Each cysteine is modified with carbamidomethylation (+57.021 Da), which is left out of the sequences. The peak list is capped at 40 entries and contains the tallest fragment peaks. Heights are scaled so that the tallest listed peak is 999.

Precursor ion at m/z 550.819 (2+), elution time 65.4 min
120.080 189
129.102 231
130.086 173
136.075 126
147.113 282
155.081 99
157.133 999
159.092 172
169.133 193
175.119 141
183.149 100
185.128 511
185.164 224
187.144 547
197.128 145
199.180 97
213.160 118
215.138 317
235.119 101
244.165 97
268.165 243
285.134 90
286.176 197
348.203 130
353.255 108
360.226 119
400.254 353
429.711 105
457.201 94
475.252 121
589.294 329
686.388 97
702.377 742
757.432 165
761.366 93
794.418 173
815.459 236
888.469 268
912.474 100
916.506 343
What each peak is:
157.133,a2
702.377,y6
187.144,int LT-CO
185.128,b2
916.506,y8
589.294,y5
215.138,int LT
147.113,y1
268.165,b3-H2O
815.459,y7
129.102,y1-H2O
286.176,b3
130.086,y1-NH3
197.128,int LT-H2O
475.252,y4
360.226,y3
457.201,int LNDN
First choice: ALTILNDNVK (99%)
Explained intensity: 63% | Backbone bonds with an ion: 7 of 9 | From protein: Aspartokinase (lysC, Q1LPF1) | Residues: 327-336 | Order not fixed by the main ion series: A1-L2, N8-V9

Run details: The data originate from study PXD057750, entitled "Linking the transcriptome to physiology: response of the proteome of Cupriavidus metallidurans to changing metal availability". The sample originates from Cupriavidus metallidurans CH34. Sample details: medium: Tris-buffered mineral salt medium with sodium gluconate. The proteins were cleaved with trypsin. MS2 spectra: HCD, acquired on Orbitrap Exploris 480.